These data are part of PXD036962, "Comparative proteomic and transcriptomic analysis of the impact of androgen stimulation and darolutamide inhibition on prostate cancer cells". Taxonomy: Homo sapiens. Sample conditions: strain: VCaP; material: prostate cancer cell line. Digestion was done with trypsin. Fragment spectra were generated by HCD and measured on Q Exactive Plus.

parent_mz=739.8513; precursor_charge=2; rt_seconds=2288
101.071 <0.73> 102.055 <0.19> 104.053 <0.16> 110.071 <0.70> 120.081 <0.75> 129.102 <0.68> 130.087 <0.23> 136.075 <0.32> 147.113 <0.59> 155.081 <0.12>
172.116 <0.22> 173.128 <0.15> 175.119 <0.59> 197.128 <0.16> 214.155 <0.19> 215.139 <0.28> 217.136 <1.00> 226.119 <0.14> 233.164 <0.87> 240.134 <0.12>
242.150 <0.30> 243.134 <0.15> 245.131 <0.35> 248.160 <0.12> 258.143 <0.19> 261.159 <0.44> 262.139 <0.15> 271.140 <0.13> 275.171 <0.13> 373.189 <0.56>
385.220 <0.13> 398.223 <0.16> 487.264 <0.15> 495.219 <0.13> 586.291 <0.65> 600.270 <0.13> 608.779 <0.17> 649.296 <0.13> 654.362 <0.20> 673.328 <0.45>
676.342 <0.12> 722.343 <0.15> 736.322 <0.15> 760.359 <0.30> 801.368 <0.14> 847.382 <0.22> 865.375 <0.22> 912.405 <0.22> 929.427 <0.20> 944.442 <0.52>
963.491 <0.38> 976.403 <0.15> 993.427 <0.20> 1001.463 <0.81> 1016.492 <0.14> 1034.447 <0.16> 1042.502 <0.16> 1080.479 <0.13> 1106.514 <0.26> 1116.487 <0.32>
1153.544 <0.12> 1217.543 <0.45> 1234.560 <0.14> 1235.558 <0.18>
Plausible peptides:
1. MIQIQENM(+15.99)AEQK, probability 0.99
Elemental formula: C60H103N17O22S2
Mass error: -1.7 ppm
Matched intensity: 37%
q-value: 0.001
Protein: PHD finger protein 14 (PHF14, O94880)
Residues: 630-641
Fragment assignments:
m/z 101.071: Imm-Q
m/z 102.055: Imm-E
m/z 104.053: Imm-M
m/z 129.102: y1-H2O
m/z 130.087: y1-NH3
m/z 147.113: y1
m/z 217.136: a2
m/z 245.131: b2
m/z 258.143: y2-NH3
m/z 275.171: y2
m/z 373.189: b3
m/z 608.779: y10-H2O^2+
m/z 736.322: y6
m/z 801.368: y7-CH4SO
m/z 865.375: y7
m/z 929.427: y8-CH4SO
m/z 976.403: y8-NH3
m/z 993.427: y8
m/z 1106.514: y9
m/z 1217.543: y10-NH3
m/z 1234.560: y10
m/z 1235.558: y10 M+1